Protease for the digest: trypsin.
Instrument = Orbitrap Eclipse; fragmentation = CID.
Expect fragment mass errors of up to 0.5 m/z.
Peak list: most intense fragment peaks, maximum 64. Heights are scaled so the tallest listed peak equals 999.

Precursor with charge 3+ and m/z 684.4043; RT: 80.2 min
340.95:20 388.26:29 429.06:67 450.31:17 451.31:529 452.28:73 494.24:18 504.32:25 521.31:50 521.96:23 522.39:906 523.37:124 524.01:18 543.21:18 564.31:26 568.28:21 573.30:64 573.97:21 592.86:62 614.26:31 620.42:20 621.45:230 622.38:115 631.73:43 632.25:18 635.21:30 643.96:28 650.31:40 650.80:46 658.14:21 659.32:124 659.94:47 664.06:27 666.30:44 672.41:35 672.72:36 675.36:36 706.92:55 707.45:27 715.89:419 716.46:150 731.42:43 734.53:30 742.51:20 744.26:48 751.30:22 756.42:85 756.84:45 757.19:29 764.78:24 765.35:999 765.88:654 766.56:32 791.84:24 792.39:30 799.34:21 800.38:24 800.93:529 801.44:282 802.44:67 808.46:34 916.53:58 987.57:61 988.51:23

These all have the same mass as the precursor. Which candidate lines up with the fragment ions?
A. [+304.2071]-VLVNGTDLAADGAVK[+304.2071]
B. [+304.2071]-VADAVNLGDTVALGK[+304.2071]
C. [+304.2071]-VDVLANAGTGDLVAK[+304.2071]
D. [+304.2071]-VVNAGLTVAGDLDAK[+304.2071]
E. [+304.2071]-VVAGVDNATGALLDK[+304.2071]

C
Ion matches (b and y): 2 for A, 6 for B, 11 for C, 2 for D and 4 for E.

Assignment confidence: 99%
Identified fragments:
ion	m/z
b13++	765.35
y2	522.39
y1	451.31
b14++	800.93
b12++	715.89
y3	621.45
b11++	659.32
y2 iso1	523.37
y3 iso1	622.38
b13-H2O++	756.42
y1 iso1	452.28
b7	987.57
b6	916.53
b4	731.42
y4	734.53
b7 iso1	988.51
y9++	568.28